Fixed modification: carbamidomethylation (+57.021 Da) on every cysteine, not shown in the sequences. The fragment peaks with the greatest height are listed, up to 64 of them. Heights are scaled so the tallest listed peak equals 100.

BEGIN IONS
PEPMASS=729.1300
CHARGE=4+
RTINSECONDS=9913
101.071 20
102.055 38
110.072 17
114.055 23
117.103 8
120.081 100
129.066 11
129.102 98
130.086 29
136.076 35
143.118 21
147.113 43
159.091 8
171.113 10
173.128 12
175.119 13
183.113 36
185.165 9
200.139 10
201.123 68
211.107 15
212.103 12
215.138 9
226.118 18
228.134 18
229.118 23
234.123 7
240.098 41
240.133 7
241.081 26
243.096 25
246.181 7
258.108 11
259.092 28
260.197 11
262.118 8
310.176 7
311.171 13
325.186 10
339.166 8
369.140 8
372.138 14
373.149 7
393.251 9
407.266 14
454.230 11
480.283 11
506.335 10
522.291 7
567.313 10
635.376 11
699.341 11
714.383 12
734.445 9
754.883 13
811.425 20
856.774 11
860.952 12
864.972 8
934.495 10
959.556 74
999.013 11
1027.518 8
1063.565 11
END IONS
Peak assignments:
- y1 +K, 147.113
- y2 +I, 260.197
- y3 +F, 407.266
- y4 +D, 522.291
- y12++, 754.883
- y13++ +I, 811.425
- y14++ +V, 860.952
- y15++ +F, 934.495
- y16++ +E, 999.013
- b2 +EV, 229.118
- y1-H2O, 129.102
- y1-NH3, 130.086
- b2-H2O, 211.107
- b3-H2O, 310.176
- b6-H2O, 699.341
- b9-H2O, 1027.518
- a1, 102.055
- a2, 201.123
- Q immonium, 101.071
- F immonium, 120.081
Candidate: EVVQNFAKEFVISDRKELEEDFIK with an M+1 precursor - 0.85
Modifications: none
Molecular formula: C132H206N32O42
Calculated mass: 2911.4967 Da
Explained intensity: 45%
Observed mass: 2912.491 Da (M+1 peak)

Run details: The sample was obtained from Homo sapiens. Sample conditions: material: peripheral blood mononuclear cells; treatment: untreated control; extract: cytoplasmic proteins; method: LC-MS/MS, Q Exactive. Proteolysis was carried out with trypsin. For these spectra the fragmentation method was HCD.